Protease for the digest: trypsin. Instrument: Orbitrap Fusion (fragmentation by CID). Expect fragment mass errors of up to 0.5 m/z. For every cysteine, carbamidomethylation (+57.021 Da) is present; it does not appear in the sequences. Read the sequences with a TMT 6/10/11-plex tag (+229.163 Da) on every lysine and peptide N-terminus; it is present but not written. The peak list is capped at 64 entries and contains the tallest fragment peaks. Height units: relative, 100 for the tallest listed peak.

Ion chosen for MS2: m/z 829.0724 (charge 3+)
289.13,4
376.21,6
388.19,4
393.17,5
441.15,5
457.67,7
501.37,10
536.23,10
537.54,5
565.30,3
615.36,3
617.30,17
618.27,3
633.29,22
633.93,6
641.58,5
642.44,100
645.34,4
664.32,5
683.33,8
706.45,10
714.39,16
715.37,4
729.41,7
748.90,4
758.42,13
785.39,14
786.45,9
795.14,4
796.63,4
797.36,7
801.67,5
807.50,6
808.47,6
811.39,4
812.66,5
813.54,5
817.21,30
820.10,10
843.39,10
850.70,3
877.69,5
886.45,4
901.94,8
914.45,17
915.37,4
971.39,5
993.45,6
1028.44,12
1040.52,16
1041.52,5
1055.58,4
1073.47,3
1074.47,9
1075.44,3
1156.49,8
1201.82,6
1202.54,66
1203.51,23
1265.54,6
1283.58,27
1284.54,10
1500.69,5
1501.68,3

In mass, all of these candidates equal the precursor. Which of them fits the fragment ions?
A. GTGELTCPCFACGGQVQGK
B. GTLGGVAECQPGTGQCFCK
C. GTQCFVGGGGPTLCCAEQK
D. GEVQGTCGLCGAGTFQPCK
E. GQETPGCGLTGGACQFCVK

B fits best. Compare the matched b and y ions: 2 for A, 21 for B, 3 for C, 5 for D and 4 for E.

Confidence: 99%
Fragment ions: 376.21 -> y1, 536.23 -> y2, 683.33 -> y3, 843.39 -> y4, 971.39 -> y5, 1028.44 -> y6, 565.30 -> y7²⁺, 1283.58 -> y9, 642.44 -> y9²⁺, 706.45 -> y10²⁺, 388.19 -> b2, 501.37 -> b3, 615.36 -> b5, 714.39 -> b6, 785.39 -> b7, 914.45 -> b8, 1074.47 -> b9, 1202.54 -> b10, 729.41 -> b13²⁺, 901.94 -> b16²⁺, 1055.58 -> b18²⁺, 1265.54 -> y9-H2O, 633.29 -> y9-H2O²⁺, 1040.52 -> y17-H2O²⁺, 748.90 -> b14-H2O²⁺, 715.37 -> b6 iso1, 915.37 -> b8 iso1, 1075.44 -> b9 iso1, 1203.51 -> b10 iso1, 1284.54 -> y9 iso1